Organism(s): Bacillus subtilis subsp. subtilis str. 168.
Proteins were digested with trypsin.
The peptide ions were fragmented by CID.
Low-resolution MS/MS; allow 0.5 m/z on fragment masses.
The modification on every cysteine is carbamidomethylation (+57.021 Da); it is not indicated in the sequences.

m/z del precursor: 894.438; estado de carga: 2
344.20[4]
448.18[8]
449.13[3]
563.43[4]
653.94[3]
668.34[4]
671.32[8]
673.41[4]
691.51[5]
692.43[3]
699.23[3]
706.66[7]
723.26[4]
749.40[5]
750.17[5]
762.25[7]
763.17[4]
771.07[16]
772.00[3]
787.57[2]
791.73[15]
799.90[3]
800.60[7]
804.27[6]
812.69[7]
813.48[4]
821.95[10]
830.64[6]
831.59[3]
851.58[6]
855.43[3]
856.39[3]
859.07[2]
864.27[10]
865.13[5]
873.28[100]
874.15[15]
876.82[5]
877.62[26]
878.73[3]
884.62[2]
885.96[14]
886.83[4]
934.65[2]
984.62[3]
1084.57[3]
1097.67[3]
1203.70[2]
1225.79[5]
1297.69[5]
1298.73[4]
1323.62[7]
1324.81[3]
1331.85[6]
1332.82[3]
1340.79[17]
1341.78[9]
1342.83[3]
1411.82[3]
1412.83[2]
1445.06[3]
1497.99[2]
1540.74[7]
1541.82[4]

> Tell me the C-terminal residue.
Lysine, written K.

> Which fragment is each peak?
* 448.18 = y4
* 563.43 = y5 +D
* 691.51 = y6 +Q
* 1203.70 = y10
* 1331.85 = y12 +GA
* 791.73 = y14^2 +HL
* 344.20 = b2 +[+43.0058]-YH
* 699.23 = b6
* 855.43 = b7 +R
* 984.62 = b8 +E
* 1097.67 = b9 +L
* 1225.79 = b10 +Q
* 1340.79 = b11 +D
* 1411.82 = b12 +A
* 1540.74 = b13 +E
* 771.07 = b13^2
* 673.41 = y6-H2O
* 1323.62 = b11-NH3
* 671.32 = a6
* 449.13 = y4+i
* 692.43 = y6+i
* 1324.81 = b11-NH3+i
* 1332.82 = y12+i
* 1341.78 = b11+i
* 1412.83 = b12+i
* 1541.82 = b13+i

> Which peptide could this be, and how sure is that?
[+43.0058]-YHLGANRELQDAETK (90%)

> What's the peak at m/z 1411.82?
What appears at m/z 1411.82 is b12, namely the first 12 residues (YHLGANRELQDA), charge 1+.

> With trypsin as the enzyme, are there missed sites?
1, on the C-terminal side of R7.